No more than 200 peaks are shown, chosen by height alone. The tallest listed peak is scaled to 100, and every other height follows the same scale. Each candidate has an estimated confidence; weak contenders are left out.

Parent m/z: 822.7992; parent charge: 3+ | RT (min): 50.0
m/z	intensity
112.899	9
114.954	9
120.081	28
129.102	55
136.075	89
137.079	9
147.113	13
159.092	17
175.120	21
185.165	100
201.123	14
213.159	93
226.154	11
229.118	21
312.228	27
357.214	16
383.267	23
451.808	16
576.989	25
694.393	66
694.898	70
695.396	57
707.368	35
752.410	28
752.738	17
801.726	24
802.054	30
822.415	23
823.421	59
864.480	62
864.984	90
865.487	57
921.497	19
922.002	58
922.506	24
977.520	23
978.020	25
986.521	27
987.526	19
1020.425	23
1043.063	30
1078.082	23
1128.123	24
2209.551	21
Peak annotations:
mz,ion
185.17,a2
213.16,b2
864.98,y15 2+ isotope
136.08,Imm-Y
694.90,y12 2+ isotope
694.39,y12 2+
864.48,y15 2+
695.40,y12 2+ 2nd isotope
865.49,y15 2+ 2nd isotope
312.23,b3
1078.08,y19 2+
383.27,b4
175.12,y1
229.12,int DI
921.50,y16 2+
357.21,int KDI
201.12,int DI-CO
226.15,int PK
137.08,Imm-Y isotope
Suggested sequence: VIVAIENPKDIIVQSARPYGQR 90%
Modifications: none | Elemental formula: C110H184N32O32 | Calculated mass: 2465.3754 Da | Mass error: +0.1 ppm | Bond coverage: 7 of 21 | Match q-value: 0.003 | Precursor neutral mass: 2465.376 Da | Order not fixed by the main ion series: V1-I2, I5-E6, P8-D10, I11-Q21

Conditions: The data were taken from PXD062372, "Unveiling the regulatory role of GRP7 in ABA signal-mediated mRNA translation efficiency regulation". Species sampled: Arabidopsis thaliana. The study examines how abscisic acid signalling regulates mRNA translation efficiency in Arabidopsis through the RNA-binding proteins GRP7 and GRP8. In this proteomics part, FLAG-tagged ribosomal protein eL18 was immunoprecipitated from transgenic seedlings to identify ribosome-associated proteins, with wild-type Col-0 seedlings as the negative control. Protease used: trypsin. Fragmentation technique: HCD.